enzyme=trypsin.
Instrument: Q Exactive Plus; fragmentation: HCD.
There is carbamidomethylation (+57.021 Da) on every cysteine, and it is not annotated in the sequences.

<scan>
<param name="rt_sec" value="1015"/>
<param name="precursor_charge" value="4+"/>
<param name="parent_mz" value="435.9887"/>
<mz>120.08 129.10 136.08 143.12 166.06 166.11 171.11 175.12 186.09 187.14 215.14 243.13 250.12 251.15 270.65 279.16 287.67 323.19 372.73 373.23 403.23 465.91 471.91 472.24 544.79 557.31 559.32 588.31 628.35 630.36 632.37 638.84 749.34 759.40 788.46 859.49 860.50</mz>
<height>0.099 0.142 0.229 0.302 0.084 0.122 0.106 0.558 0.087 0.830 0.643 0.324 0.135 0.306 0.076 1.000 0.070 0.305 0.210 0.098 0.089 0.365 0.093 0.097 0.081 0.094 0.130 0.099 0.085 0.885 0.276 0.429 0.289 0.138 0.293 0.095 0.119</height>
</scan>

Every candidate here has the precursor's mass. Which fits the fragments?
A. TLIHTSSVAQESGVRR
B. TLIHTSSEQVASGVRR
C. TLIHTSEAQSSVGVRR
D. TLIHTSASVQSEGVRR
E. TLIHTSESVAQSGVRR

B

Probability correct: 0.99
Ion assignments: 143.12: int VA-28; 166.11: y2^2+; 171.11: int VA; 175.12: y1; 187.14: a2; 215.14: b2; 251.15: int IH; 279.16: y5-17^2+; 287.67: y5^2+; 323.19: y6^2+; 372.73: y7^2+; 471.91: y13^3+; 472.24: y13^3+ iso1; 544.79: y10^2+; 557.31: y5-17; 588.31: y11^2+; 628.35: y6-17; 638.84: y12^2+